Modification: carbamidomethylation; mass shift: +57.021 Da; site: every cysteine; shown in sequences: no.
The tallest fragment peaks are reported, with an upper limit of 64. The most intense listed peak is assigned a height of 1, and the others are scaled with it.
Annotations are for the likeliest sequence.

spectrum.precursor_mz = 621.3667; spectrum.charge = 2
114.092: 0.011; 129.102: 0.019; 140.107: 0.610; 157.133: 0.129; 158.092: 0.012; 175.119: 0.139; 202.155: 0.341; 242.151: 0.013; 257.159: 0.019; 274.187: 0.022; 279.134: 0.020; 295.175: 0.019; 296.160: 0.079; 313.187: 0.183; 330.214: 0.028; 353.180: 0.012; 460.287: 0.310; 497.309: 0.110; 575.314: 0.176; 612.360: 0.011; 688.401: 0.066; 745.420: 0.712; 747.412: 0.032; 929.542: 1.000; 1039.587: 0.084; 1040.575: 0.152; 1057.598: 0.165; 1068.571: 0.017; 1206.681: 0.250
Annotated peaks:
157.13 → a1
158.09 → y1-NH3
175.12 → y1
242.15 → int. K[Propionyl]G
257.16 → y2-NH3
274.19 → y2
295.18 → b2-H2O
296.16 → b2-NH3
313.19 → b2
460.29 → y4
497.31 → b3
575.31 → y5
612.36 → precursor-H2O^2
688.40 → y6
745.42 → y7
929.54 → y8
1039.59 → y9-H2O
1040.58 → y9-NH3
1057.60 → y9
First choice: K[Propionyl]QK[Propionyl]GIDSVVR, 0.45; alternatively [Propionyl]-KQK[Propionyl]GIDSVVR, 0.40
The site of the modification is ambiguous.
Protein match: Large ribosomal subunit protein eL32 (RPL32, P38061)
Residues: 34-43
Observed mass: 1240.719 Da

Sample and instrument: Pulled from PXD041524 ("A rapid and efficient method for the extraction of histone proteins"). Species: Saccharomyces cerevisiae. Digestion of the proteins employed trypsin. Data acquired on Q Exactive HF.